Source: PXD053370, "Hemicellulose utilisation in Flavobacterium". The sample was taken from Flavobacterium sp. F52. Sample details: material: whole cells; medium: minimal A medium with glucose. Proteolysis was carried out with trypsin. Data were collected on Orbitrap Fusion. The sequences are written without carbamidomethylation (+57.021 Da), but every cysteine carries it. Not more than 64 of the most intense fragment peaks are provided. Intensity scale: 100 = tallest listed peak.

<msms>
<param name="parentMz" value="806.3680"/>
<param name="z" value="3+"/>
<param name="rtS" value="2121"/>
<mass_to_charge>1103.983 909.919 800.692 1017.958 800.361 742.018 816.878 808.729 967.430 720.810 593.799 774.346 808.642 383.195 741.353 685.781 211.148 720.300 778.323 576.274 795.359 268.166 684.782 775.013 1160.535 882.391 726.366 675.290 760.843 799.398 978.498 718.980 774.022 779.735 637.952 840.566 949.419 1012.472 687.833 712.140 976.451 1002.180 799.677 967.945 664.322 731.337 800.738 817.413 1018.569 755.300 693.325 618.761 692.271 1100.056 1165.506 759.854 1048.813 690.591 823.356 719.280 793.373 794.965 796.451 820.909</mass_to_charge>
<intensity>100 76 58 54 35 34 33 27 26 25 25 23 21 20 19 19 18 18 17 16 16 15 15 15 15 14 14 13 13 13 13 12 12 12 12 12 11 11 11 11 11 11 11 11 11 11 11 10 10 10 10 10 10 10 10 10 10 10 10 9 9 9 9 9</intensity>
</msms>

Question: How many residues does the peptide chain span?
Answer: A total of 22 residues.

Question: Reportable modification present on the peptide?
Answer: No.

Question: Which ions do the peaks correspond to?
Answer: 1103.983 y20++; 909.919 y16++; 800.692 p-NH3+++; 1017.958 y18++; 800.361 p-H2O+++; 816.878 y15++; 967.430 y17++; 593.799 y10++; 383.195 b4+; 211.148 b2+; 720.300 b14++; 268.166 b3+; 684.782 b13++; 1160.535 y21++; 978.498 y8+; 687.833 y12++; 731.337 y13++; 759.854 y14++

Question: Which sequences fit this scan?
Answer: PLGDTDWNGSGMHANFSNEVLR
ID confidence: 0.99

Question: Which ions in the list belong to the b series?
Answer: b2, b3, b4, b13 and b14.

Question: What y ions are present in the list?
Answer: y8, y10, y12, y13, y14, y15, y16, y17, y18, y20 and y21.

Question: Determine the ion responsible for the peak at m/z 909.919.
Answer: m/z 909.919: y16++, the last 16 residues (WNGSGMHANFSNEVLR), charge 2+.